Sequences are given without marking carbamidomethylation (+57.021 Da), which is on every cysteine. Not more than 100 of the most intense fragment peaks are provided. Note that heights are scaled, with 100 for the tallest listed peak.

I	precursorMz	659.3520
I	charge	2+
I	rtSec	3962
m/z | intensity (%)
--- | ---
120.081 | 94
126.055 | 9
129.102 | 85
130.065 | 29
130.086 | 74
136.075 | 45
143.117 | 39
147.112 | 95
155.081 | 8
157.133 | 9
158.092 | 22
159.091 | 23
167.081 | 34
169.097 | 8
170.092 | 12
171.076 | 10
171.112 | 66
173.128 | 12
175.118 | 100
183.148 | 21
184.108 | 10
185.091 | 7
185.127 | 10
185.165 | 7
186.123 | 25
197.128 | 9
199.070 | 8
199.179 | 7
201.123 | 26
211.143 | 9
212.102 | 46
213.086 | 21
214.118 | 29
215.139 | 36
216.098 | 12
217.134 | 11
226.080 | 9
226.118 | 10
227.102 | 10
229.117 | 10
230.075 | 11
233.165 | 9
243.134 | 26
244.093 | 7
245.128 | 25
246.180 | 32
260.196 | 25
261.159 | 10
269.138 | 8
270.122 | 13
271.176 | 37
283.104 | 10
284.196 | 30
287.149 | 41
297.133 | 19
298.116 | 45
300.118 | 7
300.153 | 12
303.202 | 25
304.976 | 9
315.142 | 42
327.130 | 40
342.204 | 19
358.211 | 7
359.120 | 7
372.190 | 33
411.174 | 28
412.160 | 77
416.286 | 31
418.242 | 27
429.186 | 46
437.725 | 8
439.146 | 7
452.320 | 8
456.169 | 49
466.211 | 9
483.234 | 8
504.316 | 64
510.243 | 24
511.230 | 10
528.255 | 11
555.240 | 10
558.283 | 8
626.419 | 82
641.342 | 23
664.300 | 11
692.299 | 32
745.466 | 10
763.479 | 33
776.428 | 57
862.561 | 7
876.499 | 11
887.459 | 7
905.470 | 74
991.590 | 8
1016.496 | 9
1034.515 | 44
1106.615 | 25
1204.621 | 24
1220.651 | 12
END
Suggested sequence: LGLEEGTNPFIK, 99%
Modifications: none; Mass error: -6.2 ppm; Backbone bonds with an ion: 8 of 11; Neutral mass: 1316.689 Da
Peaks accounted for: 120.081: imm. F, 129.102: y_1-H2O, 130.086: y_1-NH3, 143.117: a_2, 147.112: y_1, 171.112: b_2, 260.196: y_2, 284.196: b_3, 300.153: internal-GLE, 358.211: internal-PFI, 504.316: y_4, 776.428: y_7, 887.459: y_8-H2O, 905.470: y_8, 1016.496: y_9-H2O, 1034.515: y_9, 1204.621: y_11

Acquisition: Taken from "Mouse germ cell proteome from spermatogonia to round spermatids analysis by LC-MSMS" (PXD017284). The specimen is from Mus musculus. Recorded for this sample: material: male germ cells; fraction: fraction 2. Protein digestion was performed with trypsin. Instrument and fragmentation method: Q Exactive HF, HCD.